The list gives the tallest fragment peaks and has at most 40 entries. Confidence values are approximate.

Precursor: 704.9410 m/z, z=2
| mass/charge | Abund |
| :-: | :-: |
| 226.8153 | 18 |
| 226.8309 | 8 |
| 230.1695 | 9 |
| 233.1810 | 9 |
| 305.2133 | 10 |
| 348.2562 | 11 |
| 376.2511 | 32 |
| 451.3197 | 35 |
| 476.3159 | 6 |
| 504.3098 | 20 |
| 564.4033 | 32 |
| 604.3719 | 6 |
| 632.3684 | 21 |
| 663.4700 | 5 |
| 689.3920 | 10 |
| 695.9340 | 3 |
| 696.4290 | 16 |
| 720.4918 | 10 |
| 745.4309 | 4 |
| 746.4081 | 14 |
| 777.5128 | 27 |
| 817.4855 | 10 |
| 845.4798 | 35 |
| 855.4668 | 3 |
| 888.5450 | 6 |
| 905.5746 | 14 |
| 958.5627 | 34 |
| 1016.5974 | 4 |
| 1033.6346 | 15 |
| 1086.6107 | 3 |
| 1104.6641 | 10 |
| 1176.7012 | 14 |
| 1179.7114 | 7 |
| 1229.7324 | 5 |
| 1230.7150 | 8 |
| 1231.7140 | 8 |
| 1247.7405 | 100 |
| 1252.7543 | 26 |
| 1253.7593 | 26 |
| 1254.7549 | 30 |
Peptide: [TMTpro]-AQQGGVLK[TMTpro] (99%)
PTMs: a TMTpro tag on the N-terminus and a TMTpro tag on K8 | Molecular formula: C50[13C]14H111N13[15N]4O17 | Monoisotopic mass: 1407.8695 Da | Precursor mass error: -1.5 ppm | Matched intensity: 57% | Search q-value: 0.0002
Annotated peaks:
y1	451.32
b6	845.48
b7	958.56
y2	564.40
b1	376.25
y5	777.51
b3	632.37
b2	504.31
precursor-NH3 2+	696.43
y7	1033.63
y6	905.57
b5	746.41
a1	348.26
b4	689.39
a6	817.49
intact tag	305.21
y4	720.49
y6-NH3	888.55
a2	476.32
a3	604.37
y3	663.47
y7-NH3	1016.60
precursor-H2O 2+	695.93

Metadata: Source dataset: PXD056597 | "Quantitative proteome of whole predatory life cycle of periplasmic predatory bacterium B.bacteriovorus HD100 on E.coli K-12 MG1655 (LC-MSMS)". Species: Bdellovibrio bacteriovorus HD100. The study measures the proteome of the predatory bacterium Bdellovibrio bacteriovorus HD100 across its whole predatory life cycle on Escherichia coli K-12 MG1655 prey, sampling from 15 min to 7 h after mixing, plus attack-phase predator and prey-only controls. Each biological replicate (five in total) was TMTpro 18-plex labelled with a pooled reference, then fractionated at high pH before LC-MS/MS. Sample conditions: strain: HD100 and K-12 MG1655; material: cell pellet; genotype: wild type; medium: Ca/HEPES buffer. Cleavage enzyme: trypsin. MS used: Orbitrap Fusion Lumos.